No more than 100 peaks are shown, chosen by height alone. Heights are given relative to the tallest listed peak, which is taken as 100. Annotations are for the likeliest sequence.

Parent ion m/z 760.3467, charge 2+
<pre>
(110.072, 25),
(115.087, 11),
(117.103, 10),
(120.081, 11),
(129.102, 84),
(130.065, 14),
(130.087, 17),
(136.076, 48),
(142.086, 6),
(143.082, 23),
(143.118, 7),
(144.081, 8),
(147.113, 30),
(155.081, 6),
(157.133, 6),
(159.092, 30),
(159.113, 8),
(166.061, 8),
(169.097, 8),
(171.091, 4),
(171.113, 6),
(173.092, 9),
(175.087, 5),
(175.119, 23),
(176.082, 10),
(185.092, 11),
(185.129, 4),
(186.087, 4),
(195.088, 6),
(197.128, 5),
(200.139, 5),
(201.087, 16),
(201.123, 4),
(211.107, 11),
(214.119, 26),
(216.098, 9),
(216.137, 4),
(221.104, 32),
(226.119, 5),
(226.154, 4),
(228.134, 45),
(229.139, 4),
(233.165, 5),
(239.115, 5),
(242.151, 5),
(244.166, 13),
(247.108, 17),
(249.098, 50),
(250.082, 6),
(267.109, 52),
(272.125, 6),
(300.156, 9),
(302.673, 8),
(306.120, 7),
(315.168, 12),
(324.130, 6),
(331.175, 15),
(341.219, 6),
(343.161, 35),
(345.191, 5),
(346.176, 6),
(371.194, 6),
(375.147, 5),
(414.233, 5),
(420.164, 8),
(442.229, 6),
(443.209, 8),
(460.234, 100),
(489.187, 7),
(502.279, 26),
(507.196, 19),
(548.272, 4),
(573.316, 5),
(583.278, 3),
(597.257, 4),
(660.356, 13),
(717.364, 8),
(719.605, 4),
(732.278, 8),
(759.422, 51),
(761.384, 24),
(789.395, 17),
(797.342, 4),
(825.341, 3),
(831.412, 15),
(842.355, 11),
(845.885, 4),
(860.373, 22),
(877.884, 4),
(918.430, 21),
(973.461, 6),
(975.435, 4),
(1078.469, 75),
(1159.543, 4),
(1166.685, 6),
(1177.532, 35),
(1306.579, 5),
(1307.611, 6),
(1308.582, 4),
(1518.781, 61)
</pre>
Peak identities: a2 (115.087); b2 (143.082); y1 (175.119); b3 (214.119); internal AAE (272.125); internal AEV (300.156); a4 (315.168); b4 (343.161); internal AAEV (371.194); a5 (414.233); b5 (442.229); y4-NH3 (443.209); y4 (460.234); y5 (573.316); y6 (660.356); y7 (789.395); y8 (918.430); y9 (1078.469); y10 (1177.532); y11 (1306.579)
Match: AAAEVC[Carbamidomethyl]EESIPGMR [99%]
Monoisotopic mass: 1518.6807 Da; Share of listed intensity explained: 29%; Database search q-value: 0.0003; Source protein: NAD(P)H dehydrogenase (quinone) (LOC100840711, I1HVA9); Location: 31-44; Protein's organism: Brachypodium distachyon; Neutral mass: 1518.679 Da; Order taken from the database: P11-M13

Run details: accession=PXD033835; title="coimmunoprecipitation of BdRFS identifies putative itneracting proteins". The sample comes from Brachypodium distachyon. The study looks for proteins that interact with the Brachypodium distachyon Regulator of Stress and Flowering protein (BdRFS) in healthy leaf tissue. An N-terminally His-SUMO-tagged BdRFS, truncated by its first 45 residues to make it soluble, was used as bait for co-immunoprecipitation, and the eluted proteins were identified by LC-MS/MS. The sample: material: leaf; health: healthy; extract: co-immunoprecipitation eluate, in-gel trypsin digest. Cleaved with trypsin. Measured on Q Exactive HF. The peak lists were processed by MaxQuant, which moves fragments of known charge to their 1+ m/z.